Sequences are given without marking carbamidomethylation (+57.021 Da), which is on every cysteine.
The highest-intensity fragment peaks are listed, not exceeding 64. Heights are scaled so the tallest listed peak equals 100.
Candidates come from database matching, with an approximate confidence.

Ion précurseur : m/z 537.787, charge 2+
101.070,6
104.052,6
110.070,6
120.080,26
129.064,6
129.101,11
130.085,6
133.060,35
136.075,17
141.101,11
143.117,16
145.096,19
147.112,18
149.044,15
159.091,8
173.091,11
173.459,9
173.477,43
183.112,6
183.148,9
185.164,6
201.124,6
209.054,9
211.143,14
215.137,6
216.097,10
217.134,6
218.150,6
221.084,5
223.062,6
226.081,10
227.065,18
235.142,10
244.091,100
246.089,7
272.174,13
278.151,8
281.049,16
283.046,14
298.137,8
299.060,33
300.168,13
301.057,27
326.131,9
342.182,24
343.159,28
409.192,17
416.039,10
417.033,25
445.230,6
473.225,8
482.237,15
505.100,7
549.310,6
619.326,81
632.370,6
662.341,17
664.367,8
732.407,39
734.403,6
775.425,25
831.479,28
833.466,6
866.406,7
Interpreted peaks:
147.112	y1+
278.151	y2+
409.192	y3+
619.326	y5+
732.407	y6+
831.479	y7+
244.091	b2+
343.159	b3+
129.101	y1-H2O+
130.085	y1-NH3+
226.081	b2-H2O+
227.065	b2-NH3+
326.131	b3-NH3+
216.097	a2+
342.182	int. PLM
473.225	int. PLMM
101.070	immonium Q
104.052	immonium M
Matches: {"DQVIPLMMK": 0.99}
Modified residues: none
Molecular formula: C47H83N11O13S2
Calculated monoisotopic mass: 1073.5613 Da
Matched intensity: 42%
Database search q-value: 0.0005
Source protein: selenide, water dikinase (ROHU_020973, A0A498L5L4)
Observed mass: 1073.559 Da
Order not fixed by the main ion series: D1-Q2, P5-L6

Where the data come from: This one is from Labeo rohita. Experimental condition: material: intestine tissue; treatment: vehicle (PBS injection); time: 48 hours post infection. Digestion enzyme: trypsin. MS2 spectra: HCD, acquired on Orbitrap Fusion.